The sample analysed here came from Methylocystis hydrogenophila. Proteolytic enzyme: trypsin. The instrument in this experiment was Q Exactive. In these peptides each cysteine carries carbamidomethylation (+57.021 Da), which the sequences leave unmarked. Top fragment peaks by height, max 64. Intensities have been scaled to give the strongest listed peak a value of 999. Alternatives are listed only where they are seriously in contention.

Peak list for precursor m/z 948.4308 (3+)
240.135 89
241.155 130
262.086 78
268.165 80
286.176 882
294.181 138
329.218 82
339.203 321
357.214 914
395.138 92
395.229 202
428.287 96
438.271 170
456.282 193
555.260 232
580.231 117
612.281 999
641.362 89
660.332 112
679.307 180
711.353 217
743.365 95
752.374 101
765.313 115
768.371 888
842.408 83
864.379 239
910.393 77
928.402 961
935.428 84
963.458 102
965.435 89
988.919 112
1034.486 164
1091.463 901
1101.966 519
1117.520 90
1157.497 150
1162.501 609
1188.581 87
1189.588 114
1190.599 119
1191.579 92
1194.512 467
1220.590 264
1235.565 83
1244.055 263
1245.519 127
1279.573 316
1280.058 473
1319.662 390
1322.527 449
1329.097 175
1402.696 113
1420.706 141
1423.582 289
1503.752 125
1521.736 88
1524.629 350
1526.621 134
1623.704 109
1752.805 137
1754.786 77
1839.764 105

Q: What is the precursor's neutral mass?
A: Mass (neutral) 2842.271 Da, computed as (m/z − 1.00728) × 3.

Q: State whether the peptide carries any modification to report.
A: No reportable modification.

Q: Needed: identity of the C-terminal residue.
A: Lysine, symbol K.

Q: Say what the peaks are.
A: 612.28 = y5, 928.40 = y8, 357.21 = b4, 1091.46 = y9, 768.37 = y7, 286.18 = b3, 1162.50 = y10, 1101.97 = y19^2+, 1194.51 = y21^2+, 1322.53 = y11, 1319.66 = b13, 1524.63 = y13, 339.20 = b4-H2O, 1423.58 = y12, 1220.59 = b12, 555.26 = y4, 711.35 = y6, 395.23 = y3, 456.28 = b5, 679.31 = int. PEHSEV, 1329.10 = y24^2+, 438.27 = b5-H2O, 1420.71 = b14, 294.18 = y2, 1503.75 = b15-H2O, 1402.70 = b14-H2O, 988.92 = y17^2+, 660.33 = b13^2+, 1623.70 = y14, 1839.76 = y16, 752.37 = b15-H2O^2+, 428.29 = a5, 395.14 = int. CAY, 641.36 = b7, 329.22 = a4, 268.17 = b3-H2O, 262.09 = int. TC, 910.39 = y8-H2O

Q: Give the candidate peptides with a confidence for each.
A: SVVAVGQPEHSEVTTCAYCGVGCTFK
Estimated confidence: 99%

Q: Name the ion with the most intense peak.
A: The ion y5 accounts for m/z 612.281: the last 5 residues (GCTFK), charge 1+.

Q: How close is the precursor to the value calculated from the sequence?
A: -0.7 ppm, based on a calculated m/z of 948.4314.

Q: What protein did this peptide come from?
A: Formate dehydrogenase subunit alpha (F7D13_05515, A0ABX6EFR3, Methylocystis rosea), residues 240 to 265; it is shared, with other genes numbering 1.